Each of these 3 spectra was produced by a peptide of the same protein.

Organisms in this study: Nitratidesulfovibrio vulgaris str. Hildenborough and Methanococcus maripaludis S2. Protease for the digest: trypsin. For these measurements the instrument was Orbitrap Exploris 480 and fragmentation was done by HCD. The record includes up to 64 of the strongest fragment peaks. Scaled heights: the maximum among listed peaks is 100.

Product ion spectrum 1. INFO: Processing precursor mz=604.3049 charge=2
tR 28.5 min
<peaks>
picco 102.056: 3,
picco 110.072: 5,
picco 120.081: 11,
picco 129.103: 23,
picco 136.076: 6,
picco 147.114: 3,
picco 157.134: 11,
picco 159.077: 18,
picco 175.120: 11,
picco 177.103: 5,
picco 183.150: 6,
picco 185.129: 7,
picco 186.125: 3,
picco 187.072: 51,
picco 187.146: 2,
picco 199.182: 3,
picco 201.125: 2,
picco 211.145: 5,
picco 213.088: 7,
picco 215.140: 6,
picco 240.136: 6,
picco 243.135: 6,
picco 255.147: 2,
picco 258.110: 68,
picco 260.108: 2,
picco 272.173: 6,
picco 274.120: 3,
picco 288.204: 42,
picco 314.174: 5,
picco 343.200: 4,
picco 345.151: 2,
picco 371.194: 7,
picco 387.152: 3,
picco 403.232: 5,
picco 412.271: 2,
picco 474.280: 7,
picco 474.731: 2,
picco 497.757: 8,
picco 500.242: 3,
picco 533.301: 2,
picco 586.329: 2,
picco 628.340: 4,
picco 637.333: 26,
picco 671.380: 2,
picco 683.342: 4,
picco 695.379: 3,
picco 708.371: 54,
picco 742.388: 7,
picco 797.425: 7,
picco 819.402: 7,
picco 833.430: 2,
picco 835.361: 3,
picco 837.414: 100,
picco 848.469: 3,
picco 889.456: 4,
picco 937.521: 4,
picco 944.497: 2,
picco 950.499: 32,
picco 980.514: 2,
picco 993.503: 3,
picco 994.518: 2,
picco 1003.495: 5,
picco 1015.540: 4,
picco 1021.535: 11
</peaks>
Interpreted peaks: y7 (837.41) | b3 (258.11) | y6 (708.37) | b2 (187.07) | y2 (288.20) | y8 (950.50) | y5 (637.33) | a2 (159.08) | AI-CO internal (157.13) | y1 (175.12) | y9 (1021.54) | y7-H2O (819.40) | AI internal (185.13) | b4 (371.19) | IE internal (243.14) | IE-CO internal (215.14) | imm Y (136.08) | AIE internal (314.17) | y3 (403.23) | a4 (343.20) | b5 (500.24) | imm E (102.06)
Proposed peptide: DAAIEAYADLR (99%)

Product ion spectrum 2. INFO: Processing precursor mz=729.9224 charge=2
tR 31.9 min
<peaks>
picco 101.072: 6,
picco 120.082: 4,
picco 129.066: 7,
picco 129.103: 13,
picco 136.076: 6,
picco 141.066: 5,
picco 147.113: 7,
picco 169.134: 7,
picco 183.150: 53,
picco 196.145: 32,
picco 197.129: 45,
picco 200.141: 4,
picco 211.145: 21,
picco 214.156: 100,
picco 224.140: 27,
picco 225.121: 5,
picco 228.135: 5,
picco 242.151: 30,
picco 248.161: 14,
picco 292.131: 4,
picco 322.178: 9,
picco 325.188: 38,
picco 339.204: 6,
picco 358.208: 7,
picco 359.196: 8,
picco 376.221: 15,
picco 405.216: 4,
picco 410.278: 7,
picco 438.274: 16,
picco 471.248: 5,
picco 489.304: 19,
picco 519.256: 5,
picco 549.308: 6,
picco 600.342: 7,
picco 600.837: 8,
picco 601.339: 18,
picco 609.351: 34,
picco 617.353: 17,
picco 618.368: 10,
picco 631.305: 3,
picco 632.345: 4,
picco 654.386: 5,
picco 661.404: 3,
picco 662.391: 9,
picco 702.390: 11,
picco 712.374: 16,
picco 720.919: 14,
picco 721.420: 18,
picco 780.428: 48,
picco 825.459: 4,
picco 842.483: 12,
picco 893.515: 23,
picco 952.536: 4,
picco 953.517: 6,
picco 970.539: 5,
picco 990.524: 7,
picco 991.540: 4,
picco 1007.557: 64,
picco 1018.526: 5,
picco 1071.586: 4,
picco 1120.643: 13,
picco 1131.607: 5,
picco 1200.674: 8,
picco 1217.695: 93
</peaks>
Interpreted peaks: a2 (214.16) | y10 (1217.70) | y8 (1007.56) | LP-CO internal (183.15) | y6 (780.43) | PIN internal (325.19) | y10²⁺ (609.35) | b2 (242.15) | b2-H2O (224.14) | y7 (893.52) | LP internal (211.15) | y4 (489.30) | PINLY internal (601.34) | precursor-H2O²⁺ isotope (721.42) | LPIN internal (438.27) | y3 (376.22) | precursor-H2O²⁺ (720.92) | y2 (248.16) | y9 (1120.64) | y1-H2O (129.10) | b7 (842.48) | b6-NH3 (662.39) | b3-NH3 (322.18) | y3-NH3 (359.20) | y10-NH3²⁺ (600.84) | y10-NH3 (1200.67) | y5-NH3 (600.34) | y1 (147.11) | y3-H2O (358.21) | y8-NH3 (990.52) | imm Y (136.08) | b5-NH3 (549.31) | b3 (339.20) | a1 (101.07) | b8-NH3 (953.52) | b8 (970.54) | IN internal (228.14) | NLYQ internal (519.26) | b7-NH3 (825.46) | b8-H2O (952.54) | YQ internal (292.13) | LYQ internal (405.22) | IN-CO internal (200.14) | b6-H2O (661.40)
Proposed peptide: QLPINLYQIQTK (99%)

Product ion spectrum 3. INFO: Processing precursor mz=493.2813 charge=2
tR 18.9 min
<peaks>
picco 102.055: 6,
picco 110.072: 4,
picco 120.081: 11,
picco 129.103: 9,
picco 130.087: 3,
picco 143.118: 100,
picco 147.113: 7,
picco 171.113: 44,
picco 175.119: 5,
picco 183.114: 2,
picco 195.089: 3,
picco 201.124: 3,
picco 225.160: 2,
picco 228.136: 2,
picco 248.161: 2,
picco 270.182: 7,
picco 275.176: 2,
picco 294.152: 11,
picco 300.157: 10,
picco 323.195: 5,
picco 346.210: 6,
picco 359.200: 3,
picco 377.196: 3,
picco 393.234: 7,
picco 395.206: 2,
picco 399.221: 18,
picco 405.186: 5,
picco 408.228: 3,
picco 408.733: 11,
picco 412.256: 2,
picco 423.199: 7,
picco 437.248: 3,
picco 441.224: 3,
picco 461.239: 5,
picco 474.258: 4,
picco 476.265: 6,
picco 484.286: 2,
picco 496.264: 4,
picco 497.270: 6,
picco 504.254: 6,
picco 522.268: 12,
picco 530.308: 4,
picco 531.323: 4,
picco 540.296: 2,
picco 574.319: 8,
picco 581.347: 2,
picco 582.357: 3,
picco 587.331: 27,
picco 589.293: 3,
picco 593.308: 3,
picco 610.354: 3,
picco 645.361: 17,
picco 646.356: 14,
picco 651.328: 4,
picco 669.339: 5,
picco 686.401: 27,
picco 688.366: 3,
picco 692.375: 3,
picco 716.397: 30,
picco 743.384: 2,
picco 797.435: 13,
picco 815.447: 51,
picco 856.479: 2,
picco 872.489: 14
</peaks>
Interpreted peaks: a2 (143.12) | y7 (815.45) | b2 (171.11) | y5 (587.33) | y6 (686.40) | b4 (399.22) | y7-H2O (797.44) | imm F (120.08) | b3 (300.16) | y1-H2O (129.10) | y1 (147.11) | EVGH internal (423.20) | imm E (102.06) | y4 (530.31) | imm H (110.07) | y7²⁺ (408.23) | GHVF internal (441.22) | b7 (692.38) | y1-NH3 (130.09) | GH internal (195.09) | b6 (593.31)
Proposed peptide: GIEVGHVFK (99%)

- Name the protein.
  Proline--tRNA ligase (proS, Q72CD8, Nitratidesulfovibrio vulgaris).

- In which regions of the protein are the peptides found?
  QLPINLYQIQTK (127-138), DAAIEAYADLR (374-384), GIEVGHVFK (404-412).

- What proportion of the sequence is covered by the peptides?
  Of 574 residues, they cover 32 (6%).